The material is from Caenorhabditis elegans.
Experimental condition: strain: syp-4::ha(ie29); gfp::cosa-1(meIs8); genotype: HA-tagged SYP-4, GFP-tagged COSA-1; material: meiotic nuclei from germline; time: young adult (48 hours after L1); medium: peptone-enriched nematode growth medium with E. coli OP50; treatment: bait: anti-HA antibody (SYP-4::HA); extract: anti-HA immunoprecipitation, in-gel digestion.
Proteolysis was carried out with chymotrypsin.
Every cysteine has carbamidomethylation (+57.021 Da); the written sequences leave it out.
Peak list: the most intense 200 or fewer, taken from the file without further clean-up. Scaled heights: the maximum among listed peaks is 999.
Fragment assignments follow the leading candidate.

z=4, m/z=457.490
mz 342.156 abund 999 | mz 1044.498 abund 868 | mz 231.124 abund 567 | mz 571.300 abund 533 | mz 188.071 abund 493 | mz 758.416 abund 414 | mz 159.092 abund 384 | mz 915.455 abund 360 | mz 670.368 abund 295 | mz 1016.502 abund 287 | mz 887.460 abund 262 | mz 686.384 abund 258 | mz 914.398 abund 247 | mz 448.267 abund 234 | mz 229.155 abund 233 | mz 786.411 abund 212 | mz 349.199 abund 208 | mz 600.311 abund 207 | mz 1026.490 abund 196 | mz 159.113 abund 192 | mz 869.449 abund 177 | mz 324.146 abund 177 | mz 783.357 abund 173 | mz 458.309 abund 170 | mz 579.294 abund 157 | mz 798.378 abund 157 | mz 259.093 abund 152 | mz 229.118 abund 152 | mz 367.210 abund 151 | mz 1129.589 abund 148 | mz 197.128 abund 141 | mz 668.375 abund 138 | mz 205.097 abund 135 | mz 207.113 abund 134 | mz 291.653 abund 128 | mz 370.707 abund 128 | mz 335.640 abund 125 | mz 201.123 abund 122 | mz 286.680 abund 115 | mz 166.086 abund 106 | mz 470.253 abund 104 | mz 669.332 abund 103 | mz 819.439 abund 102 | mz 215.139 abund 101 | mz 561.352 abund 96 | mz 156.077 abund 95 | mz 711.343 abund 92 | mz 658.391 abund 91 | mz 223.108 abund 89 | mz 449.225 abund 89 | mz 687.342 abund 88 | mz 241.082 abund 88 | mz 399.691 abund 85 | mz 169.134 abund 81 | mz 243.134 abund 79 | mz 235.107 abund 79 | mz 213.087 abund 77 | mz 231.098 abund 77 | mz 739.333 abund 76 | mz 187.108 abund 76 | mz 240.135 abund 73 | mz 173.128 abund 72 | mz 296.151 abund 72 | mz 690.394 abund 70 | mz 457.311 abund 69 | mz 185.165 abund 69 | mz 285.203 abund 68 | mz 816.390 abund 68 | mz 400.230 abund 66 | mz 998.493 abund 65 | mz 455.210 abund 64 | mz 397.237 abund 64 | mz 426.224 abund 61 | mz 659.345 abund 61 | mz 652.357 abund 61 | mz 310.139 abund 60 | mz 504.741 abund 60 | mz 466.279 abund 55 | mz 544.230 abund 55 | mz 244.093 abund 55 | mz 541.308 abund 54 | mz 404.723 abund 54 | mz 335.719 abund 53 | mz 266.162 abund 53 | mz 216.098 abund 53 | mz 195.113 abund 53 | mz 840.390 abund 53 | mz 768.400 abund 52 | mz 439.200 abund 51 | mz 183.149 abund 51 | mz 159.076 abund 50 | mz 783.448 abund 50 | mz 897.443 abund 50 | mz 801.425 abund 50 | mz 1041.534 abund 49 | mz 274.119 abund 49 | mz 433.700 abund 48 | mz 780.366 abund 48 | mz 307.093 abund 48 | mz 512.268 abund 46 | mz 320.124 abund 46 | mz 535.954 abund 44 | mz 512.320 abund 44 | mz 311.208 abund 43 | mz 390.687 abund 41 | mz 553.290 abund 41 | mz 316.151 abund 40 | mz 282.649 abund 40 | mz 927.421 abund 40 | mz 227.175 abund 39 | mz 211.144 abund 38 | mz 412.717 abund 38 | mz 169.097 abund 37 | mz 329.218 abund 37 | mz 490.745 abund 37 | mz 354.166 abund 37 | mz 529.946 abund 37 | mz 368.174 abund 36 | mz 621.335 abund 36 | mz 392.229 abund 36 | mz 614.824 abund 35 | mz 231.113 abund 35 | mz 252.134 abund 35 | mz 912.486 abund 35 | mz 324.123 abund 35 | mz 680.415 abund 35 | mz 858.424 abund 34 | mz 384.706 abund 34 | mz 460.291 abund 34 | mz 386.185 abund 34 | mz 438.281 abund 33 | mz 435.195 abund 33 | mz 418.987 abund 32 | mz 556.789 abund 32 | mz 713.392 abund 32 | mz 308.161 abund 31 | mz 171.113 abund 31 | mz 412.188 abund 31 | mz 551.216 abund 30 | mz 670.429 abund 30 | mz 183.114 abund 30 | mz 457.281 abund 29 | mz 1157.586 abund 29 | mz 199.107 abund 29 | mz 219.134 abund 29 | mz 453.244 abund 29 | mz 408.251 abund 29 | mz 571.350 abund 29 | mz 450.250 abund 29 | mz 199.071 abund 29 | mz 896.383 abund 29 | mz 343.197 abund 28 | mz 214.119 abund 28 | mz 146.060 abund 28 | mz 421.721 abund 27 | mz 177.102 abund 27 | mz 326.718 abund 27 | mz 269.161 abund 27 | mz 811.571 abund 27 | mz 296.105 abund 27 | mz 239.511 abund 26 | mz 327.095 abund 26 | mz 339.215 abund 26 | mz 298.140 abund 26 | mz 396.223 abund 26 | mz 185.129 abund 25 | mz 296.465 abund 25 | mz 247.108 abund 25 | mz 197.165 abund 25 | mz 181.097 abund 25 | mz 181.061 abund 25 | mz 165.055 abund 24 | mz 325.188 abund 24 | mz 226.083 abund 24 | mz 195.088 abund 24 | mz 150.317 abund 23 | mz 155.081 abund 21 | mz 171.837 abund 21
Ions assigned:
y1 +W: 205.097
y2 +H: 342.156
y3 +K: 470.253
y4 +T: 571.300
y5 +V: 670.368
y6 +I: 783.448
y6^2+: 392.229
y7 +E: 912.486
y8 +E: 1041.534
b5: 600.311
b6 +S: 687.342
b7 +V: 786.411
b8 +E: 915.455
b9 +E: 1044.498
b10 +I: 1157.586
b10^2+: 579.294
y2-18: 324.146
y4-18: 553.290
y5-18: 652.357
y8-18^2+: 512.268
y14-18^2+: 869.449
b5-18^2+: 291.653
b6-18: 669.332
b7-18: 768.400
b7-18^2+: 384.706
b8-18: 897.443
b8-18^2+: 449.225
b9-18: 1026.490
a2: 159.076
a6: 659.345
a7: 758.416
a8: 887.460
a9: 1016.502
a10: 1129.589
ESV-18 internal: 298.140
VTK-18 internal: 311.208
ESV internal: 316.151
VTK internal: 329.218
TKH-18 internal: 349.199
TKH internal: 367.210
DRK internal: 400.230
VTKH internal: 466.279
imm W: 159.092
Ranked matches:
#1 ADRKESVEEIVTKHW (almost certain, 99%)
PTMs: none
Theoretical neutral mass: 1825.9323 Da
Share of listed intensity explained: 45%
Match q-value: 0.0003
Stretches of unproven order: A1-E5